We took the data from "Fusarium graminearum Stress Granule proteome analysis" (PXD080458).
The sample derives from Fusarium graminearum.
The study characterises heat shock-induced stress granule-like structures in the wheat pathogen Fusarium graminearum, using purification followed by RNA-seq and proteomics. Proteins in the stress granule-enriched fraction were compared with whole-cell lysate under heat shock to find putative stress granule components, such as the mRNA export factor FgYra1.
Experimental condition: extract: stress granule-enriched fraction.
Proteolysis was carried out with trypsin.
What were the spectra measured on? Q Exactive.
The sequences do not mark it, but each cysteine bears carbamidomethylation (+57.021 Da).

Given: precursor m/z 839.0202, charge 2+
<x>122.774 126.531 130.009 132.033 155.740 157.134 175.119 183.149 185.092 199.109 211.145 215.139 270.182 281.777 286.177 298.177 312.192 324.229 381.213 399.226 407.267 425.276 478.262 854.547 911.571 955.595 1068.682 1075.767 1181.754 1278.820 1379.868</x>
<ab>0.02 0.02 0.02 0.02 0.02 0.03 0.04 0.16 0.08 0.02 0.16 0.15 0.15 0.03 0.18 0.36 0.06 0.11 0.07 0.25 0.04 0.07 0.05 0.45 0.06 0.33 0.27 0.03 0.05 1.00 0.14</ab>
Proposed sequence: (+42.01)-AAITPILTPALLATIR (0.99)
Monoisotopic mass: 1676.0236 Da; Mass error: +1.3 ppm; Intensity explained: 94%; Backbone bonds with an ion: 8 of 15; Taxon: Gibberella zeae
Ion assignments:
175.119 → y1
183.149 → PI-28 internal
185.092 → b2
199.109 → TP internal
211.145 → PI internal
215.139 → IT internal
270.182 → a3
286.177 → AIT internal
298.177 → b3
312.192 → ITP internal
324.229 → PIL internal
381.213 → b4-18
399.226 → b4
425.276 → ITPI internal
478.262 → b5-18
854.547 → y8
955.595 → y9
1068.682 → y10
1181.754 → y11
1278.820 → y12
1379.868 → y13